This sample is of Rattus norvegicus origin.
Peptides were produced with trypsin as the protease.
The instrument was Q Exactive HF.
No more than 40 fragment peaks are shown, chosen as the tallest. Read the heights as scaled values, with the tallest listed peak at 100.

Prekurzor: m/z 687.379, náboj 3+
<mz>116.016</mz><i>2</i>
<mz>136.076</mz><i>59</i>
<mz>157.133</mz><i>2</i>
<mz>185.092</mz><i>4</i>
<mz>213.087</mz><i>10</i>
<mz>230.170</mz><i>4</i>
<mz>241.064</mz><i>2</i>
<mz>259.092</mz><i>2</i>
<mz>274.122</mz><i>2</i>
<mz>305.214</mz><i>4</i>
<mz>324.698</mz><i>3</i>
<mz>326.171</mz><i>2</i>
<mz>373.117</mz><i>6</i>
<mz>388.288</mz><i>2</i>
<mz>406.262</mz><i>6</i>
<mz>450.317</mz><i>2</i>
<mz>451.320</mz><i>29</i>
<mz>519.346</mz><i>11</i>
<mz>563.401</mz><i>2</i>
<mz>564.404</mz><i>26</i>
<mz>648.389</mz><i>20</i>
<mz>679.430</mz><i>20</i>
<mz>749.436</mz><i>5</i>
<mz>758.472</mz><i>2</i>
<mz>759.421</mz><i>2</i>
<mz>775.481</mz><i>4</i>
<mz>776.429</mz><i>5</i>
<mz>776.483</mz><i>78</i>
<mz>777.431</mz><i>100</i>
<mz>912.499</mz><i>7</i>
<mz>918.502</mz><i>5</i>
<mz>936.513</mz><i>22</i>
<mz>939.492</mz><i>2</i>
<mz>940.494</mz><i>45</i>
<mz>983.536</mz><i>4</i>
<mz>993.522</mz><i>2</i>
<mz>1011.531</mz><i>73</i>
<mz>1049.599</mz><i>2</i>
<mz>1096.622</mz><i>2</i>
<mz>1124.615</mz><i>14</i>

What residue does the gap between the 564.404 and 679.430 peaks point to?
The gap amounts to 115.026; the matching residue is aspartate (D) at residue mass 115.027.

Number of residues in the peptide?
12 residues long.

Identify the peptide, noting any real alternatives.
1) (tmtpro)-TIEEYAIC(cam)PDLK(tmtpro) (very high)

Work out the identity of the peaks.
* 136.076 = imm Y
* 185.092 = internal PD-CO
* 213.087 = internal PD
* 259.092 = internal EE
* 274.122 = internal IC(cam)
* 305.214 = cleaved tag
* 326.171 = internal PDL
* 373.117 = internal C(cam)PD
* 406.262 = b1
* 451.320 = y1
* 519.346 = b2
* 564.404 = y2
* 648.389 = b3
* 679.430 = y3
* 749.436 = a4
* 758.472 = y4-H2O
* 759.421 = b4-H2O
* 776.483 = y4
* 777.431 = b4
* 912.499 = a5
* 918.502 = y5-H2O
* 936.513 = y5
* 940.494 = b5
* 983.536 = a6
* 993.522 = b6-H2O
* 1011.531 = b6
* 1049.599 = y6
* 1096.622 = a7
* 1124.615 = b7

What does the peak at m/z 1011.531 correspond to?
m/z: 1011.531 | Ion: b6 | Description: the first 6 residues (TIEEYA), charge 1+

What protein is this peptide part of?
Phosphoglucomutase-1 (Pgm1, P38652), residues 153 to 164.

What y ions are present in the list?
y1, y2, y3, y4, y5 and y6.